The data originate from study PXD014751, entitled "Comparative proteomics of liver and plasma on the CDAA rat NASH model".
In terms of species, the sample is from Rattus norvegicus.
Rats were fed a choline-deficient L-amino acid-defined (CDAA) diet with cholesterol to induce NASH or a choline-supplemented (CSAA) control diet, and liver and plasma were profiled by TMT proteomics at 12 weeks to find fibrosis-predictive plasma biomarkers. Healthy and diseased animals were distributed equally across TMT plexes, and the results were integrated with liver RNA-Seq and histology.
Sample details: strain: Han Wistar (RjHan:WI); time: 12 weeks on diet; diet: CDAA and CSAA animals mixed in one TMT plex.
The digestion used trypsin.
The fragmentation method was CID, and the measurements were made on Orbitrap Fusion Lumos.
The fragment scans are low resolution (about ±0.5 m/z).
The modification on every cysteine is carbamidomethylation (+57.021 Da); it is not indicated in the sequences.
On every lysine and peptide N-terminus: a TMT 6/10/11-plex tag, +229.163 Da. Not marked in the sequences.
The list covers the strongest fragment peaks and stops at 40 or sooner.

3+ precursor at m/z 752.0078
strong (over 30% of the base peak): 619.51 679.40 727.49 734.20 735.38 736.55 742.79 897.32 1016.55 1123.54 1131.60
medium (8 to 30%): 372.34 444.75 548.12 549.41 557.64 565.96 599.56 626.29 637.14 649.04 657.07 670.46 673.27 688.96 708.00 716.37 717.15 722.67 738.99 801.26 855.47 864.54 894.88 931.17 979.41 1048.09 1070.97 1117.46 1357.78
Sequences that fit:
- WQEQSQDPEPYDAGDFL	0.90
Mods: only the fixed ones; Error: -2.2 ppm; Intensity explained: 36%; Species: Rattus norvegicus
Annotation: 444.75 (b5++), 637.14 (y6+), 670.46 (b9-H2O++), 673.27 (b3+), 679.40 (b9++), 727.49 (b10++ or y13++), 801.26 (b4+), 897.32 (y8+), 931.17 (b14++), 979.41 (b15-H2O++), 1016.55 (b6+), 1123.54 (y10+), 1131.60 (b7+), 1357.78 (b9+)